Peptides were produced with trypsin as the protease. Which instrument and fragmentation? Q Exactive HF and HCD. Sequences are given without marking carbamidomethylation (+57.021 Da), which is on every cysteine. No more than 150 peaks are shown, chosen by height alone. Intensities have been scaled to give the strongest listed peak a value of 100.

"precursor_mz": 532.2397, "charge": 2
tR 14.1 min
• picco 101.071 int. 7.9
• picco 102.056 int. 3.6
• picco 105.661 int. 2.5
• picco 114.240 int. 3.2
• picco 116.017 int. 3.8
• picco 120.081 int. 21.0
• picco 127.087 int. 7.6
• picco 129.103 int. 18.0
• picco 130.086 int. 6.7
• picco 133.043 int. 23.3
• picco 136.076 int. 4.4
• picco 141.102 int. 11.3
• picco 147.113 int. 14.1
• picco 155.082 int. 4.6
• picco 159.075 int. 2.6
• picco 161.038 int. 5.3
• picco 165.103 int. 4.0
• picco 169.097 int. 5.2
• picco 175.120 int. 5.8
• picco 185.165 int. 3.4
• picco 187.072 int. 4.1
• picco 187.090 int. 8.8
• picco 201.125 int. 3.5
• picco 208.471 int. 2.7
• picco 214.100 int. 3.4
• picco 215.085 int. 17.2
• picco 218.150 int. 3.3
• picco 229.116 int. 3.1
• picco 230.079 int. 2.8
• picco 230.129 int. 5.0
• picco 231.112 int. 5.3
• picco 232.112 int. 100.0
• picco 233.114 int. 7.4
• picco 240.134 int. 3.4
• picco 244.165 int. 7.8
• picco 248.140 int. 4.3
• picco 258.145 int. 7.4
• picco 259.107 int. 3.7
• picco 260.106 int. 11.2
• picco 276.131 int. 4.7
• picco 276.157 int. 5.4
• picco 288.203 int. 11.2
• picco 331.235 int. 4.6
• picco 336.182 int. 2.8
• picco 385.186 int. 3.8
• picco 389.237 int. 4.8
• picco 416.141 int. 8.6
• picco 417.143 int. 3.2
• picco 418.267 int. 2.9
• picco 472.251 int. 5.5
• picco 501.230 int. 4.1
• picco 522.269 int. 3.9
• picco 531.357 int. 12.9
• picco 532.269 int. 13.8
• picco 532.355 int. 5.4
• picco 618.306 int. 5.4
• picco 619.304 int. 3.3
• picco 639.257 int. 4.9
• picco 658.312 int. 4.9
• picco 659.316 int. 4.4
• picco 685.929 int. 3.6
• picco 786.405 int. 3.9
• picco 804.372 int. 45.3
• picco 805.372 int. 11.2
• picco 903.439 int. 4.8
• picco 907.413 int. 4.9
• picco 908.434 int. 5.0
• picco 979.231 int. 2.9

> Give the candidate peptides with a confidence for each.
  CVGENDIEK (confidence 0.99)

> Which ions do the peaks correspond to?
a2 = 232.112, y7 = 804.372, a1 = 133.043, y1-H2O = 129.103, y1 = 147.113, y7 isotope = 805.372, b2 = 260.106, GEND internal = 416.141, y2-H2O = 258.145, a2 isotope = 233.114, y1-NH3 = 130.086, y2 = 276.157, y5 = 618.306, y8 = 903.439, y3 = 389.237, GE internal = 187.072, E immonium = 102.056, DI-CO internal = 201.125, y5 isotope = 619.304, GEND internal isotope = 417.143, DI internal = 229.116, ND internal = 230.079, GE-CO internal = 159.075

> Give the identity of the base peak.
Peak at m/z 232.112, assigned a2: the first 2 residues (CV), charge 1+, minus CO.

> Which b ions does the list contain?
b2.